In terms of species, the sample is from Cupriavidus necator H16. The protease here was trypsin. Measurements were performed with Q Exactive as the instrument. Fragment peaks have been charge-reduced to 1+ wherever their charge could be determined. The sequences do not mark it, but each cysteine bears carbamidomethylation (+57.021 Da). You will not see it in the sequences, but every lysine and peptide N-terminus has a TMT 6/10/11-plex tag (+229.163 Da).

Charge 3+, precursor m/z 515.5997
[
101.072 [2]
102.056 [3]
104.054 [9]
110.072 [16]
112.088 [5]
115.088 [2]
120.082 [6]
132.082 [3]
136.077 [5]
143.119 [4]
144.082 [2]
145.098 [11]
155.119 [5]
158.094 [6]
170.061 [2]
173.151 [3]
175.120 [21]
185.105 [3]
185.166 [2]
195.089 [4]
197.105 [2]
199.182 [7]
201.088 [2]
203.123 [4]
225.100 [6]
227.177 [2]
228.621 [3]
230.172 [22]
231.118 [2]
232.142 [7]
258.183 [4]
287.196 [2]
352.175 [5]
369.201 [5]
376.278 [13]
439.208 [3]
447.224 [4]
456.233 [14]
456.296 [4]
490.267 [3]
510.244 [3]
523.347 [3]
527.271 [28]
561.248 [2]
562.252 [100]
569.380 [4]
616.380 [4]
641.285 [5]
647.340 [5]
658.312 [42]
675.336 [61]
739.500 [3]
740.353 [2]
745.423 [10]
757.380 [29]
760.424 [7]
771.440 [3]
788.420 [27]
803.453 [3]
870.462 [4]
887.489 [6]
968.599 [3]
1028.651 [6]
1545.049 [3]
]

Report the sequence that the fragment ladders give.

The precursor has m/z 515.5997 and charge 3+, which gives a neutral mass of 1543.777 Da.

The y series is read from the C-terminus and starts from water plus a proton (19.018):
y1 175.120: +156.102 = R
y2 232.142: +57.022 = G
y3 369.201: +137.059 = H
y4 456.233: +87.032 = S
y5 527.271: +71.038 = A
y6 658.312: +131.041 = M
y7 757.380: +99.068 = V
y8 870.462: +113.082 = L/I
MH+ - last y ion: 674.32 = an open gap

b series, read from the N-terminus, starting from a proton (1.007):
b1 287.196: +286.189 = G with the terminal +229.16
b2 447.224: +160.028 = C(+57.02)
b3 562.252: +115.028 = D
b4 675.336: +113.084 = L/I
b5 788.420: +113.084 = L/I
b6 887.489: +99.069 = V

The assignment is GCDLIVMASHGR, and calculation gives its mass as 1543.780 Da. The steps do not tell L from I, so the letters chosen there are not shown by the ladders.

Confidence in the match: 99%
Fragment annotation: Imm-M at 104.05; Imm-H at 110.07; Imm-R-NH3 at 112.09; y1-NH3 at 158.09; y1 at 175.12; y3++ at 185.11; internal HG at 195.09; internal SH-CO at 197.11; internal LI-CO at 199.18; internal VM-CO at 203.12; internal SH at 225.10; internal LI at 227.18; y4++ at 228.62; whole tag at 230.17; internal VM at 231.12; y2 at 232.14; b1 at 287.20; y3-NH3 at 352.18; y3 at 369.20; y4-NH3 at 439.21; b2 at 447.22; y4 at 456.23; y5-NH3 at 510.24; y5 at 527.27; b3 at 562.25; y6-NH3 at 641.29; a4 at 647.34; y6 at 658.31; b4 at 675.34; y7-NH3 at 740.35; y7 at 757.38; a5 at 760.42; b5 at 788.42; y8 at 870.46; b6 at 887.49